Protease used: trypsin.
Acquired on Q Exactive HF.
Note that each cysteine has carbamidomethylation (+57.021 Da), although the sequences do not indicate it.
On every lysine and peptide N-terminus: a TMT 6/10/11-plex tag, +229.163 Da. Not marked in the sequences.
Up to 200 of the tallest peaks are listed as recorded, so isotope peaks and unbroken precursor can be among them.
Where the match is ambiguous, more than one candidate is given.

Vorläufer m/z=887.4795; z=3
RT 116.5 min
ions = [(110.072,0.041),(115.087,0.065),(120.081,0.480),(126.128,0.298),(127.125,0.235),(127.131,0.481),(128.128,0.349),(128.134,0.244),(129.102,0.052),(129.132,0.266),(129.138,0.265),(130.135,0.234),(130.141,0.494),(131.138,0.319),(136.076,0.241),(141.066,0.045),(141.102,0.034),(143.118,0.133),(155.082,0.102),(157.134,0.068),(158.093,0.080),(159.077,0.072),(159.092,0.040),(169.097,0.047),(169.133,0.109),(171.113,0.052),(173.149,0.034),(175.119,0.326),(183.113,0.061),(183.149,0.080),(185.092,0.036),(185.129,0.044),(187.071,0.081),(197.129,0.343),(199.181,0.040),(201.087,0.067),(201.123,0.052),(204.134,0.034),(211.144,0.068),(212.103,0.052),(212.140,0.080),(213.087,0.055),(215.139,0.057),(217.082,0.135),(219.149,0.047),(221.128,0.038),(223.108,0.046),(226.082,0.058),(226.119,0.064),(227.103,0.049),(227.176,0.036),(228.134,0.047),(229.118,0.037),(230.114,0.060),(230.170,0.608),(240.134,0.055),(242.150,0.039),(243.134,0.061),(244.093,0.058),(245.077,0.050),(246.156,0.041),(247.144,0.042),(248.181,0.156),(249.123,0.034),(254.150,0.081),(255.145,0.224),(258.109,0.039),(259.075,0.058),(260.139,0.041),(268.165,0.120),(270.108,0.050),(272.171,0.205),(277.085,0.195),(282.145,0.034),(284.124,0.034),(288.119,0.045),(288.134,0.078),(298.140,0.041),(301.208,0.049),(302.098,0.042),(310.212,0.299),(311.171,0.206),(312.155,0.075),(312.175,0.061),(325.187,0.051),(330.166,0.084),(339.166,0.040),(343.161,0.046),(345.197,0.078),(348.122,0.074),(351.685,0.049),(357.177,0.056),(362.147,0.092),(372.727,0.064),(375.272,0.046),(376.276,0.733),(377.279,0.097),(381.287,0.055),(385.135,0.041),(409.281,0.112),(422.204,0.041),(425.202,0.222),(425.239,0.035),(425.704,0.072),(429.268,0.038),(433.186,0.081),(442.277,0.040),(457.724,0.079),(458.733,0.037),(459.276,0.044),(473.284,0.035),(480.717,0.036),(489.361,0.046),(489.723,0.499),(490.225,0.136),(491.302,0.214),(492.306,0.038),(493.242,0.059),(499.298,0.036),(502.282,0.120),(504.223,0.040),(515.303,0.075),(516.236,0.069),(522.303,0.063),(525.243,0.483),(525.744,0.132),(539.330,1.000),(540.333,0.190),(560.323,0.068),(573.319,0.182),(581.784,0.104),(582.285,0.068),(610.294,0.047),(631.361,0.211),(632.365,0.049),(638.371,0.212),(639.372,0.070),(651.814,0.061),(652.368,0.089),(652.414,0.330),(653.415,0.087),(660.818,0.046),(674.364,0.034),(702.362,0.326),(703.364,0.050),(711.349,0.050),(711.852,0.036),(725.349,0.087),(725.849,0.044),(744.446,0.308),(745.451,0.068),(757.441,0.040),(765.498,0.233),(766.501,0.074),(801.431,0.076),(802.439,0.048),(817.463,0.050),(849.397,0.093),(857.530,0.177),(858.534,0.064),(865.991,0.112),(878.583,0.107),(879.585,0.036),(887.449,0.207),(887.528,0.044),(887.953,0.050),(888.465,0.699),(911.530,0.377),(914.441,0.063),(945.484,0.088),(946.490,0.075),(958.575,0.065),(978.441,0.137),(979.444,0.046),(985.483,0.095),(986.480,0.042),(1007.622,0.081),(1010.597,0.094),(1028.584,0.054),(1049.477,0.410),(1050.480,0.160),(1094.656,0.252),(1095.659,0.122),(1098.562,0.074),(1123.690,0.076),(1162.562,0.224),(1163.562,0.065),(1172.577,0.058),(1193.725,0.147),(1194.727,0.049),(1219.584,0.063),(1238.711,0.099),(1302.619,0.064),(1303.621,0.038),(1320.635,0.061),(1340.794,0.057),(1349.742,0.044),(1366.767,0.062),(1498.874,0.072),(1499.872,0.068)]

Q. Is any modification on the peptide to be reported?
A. Yes, the peptide is modified: oxidation on M6.

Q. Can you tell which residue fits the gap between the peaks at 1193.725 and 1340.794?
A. With a residue mass of 147.068, phenylalanine (F) matches the gap of 147.069.

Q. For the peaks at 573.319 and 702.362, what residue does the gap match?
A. gap=129.043; residue=glutamate (E); residue mass=129.043

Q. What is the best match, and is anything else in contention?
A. {"GSQAEM(+15.99)EAIGTFVSELLLPGLPR": 0.99}

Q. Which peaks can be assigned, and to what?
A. 120.081 [F immonium], 126.128 [tag reporter], 127.125 [tag reporter], 127.131 [tag reporter], 128.128 [tag reporter], 128.134 [tag reporter], 129.132 [tag reporter], 129.138 [tag reporter], 130.135 [tag reporter], 130.141 [tag reporter], 131.138 [tag reporter], 158.093 [y1-NH3], 175.119 [y1], 230.170 [whole tag], 242.150 [internal AIG], 255.145 [y2-NH3], 268.165 [internal LPG], 272.171 [y2], 312.155 [internal SEL-H2O], 330.166 [internal SEL], 348.122 [internal AEM(+15.99)], 442.277 [y4], 502.282 [b3], 522.303 [y5-NH3], 539.330 [y5], 540.333 [y5 iso1], 573.319 [b4], 652.414 [y6], 653.415 [y6 iso1], 674.364 [a5], 702.362 [b5], 703.364 [b5 iso1], 765.498 [y7], 766.501 [y7 iso1], 849.397 [b6], 878.583 [y8], 879.585 [y8 iso1], 914.441 [b7-CH4SO], 978.441 [b7], 979.444 [b7 iso1], 985.483 [b8-CH4SO], 986.480 [b8-CH4SO iso1], 1007.622 [y9], 1049.477 [b8], 1050.480 [b8 iso1], 1094.656 [y10], 1095.659 [y10 iso1], 1098.562 [b9-CH4SO], 1162.562 [b9], 1163.562 [b9 iso1], 1193.725 [y11], 1194.727 [y11 iso1], 1219.584 [b10], 1302.619 [b11-H2O], 1303.621 [b11-H2O iso1], 1320.635 [b11], 1340.794 [y12], 1498.874 [y14], 1499.872 [y14 iso1]

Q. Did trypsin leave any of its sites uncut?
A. Zero.

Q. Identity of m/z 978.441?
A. The peak at m/z 978.441 comes from b7, that is, the first 7 residues (GSQAEME), charge 1+.

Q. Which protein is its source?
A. Putative OxPP cycle protein OpcA (opcA, Q54709), residues 182 to 204.